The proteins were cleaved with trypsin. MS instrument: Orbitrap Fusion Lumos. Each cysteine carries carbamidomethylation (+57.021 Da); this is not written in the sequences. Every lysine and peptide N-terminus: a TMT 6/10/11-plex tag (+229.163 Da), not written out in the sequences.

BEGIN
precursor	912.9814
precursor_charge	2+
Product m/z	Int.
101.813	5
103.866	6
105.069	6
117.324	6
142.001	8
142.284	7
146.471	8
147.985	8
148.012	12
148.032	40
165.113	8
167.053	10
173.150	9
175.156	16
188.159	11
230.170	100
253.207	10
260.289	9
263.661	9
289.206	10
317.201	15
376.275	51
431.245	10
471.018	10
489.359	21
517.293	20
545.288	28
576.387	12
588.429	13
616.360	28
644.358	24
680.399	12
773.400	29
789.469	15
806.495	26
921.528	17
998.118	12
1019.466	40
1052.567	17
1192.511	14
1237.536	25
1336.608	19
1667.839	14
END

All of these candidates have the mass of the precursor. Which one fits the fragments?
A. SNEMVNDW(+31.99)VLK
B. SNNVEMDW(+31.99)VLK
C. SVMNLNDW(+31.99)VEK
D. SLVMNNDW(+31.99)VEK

It is B, SNNVEMDW(+31.99)VLK.

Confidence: 0.90
Peaks accounted for:
m/z 230.170: tag ion
m/z 376.275: y1
m/z 1019.466: b7
m/z 773.400: b5
m/z 545.288: b3
m/z 616.360: a4
m/z 806.495: y4
m/z 1237.536: b8
m/z 644.358: b4
m/z 489.359: y2
m/z 517.293: a3
m/z 1336.608: b9
m/z 1052.567: y6
m/z 921.528: y5
m/z 317.201: b1
m/z 789.469: y4-NH3
m/z 588.429: y3
m/z 431.245: b2
m/z 289.206: a1